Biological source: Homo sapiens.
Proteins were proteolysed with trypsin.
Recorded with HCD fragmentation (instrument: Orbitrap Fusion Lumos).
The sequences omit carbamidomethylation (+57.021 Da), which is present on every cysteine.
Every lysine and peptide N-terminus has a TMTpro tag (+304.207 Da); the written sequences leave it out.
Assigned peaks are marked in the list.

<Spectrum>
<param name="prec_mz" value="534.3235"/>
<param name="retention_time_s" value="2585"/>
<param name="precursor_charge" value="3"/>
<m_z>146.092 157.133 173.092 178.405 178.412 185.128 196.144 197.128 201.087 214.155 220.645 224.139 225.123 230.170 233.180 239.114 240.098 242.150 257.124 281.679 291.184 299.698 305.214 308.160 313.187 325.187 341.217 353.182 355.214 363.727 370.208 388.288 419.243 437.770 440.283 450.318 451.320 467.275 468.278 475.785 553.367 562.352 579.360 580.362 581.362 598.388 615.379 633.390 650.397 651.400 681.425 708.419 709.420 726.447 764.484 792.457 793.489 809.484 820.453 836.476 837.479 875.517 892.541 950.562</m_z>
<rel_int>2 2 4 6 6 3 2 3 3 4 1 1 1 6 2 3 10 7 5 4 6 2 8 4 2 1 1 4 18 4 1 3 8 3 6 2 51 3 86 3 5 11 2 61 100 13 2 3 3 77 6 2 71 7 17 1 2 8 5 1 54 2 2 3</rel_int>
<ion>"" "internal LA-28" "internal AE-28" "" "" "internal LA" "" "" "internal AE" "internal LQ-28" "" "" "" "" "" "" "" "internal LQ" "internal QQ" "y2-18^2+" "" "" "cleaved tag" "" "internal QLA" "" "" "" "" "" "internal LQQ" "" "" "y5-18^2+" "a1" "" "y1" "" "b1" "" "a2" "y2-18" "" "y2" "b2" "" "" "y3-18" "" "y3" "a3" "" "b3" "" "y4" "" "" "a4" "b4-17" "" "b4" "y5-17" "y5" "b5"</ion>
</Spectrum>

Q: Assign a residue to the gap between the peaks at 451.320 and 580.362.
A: A residue mass of 129.043, that of glutamate (E), matches the observed gap of 129.042.

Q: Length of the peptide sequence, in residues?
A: It has 8 residues.

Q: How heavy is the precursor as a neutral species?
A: Result 1599.949 Da; calc: (m/z − 1.00728) × 3.

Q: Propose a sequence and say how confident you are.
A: YLQQLAEK
Assignment confidence: 0.99

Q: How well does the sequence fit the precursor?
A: Calculation gives m/z 534.3233, hence an error of +0.3 ppm.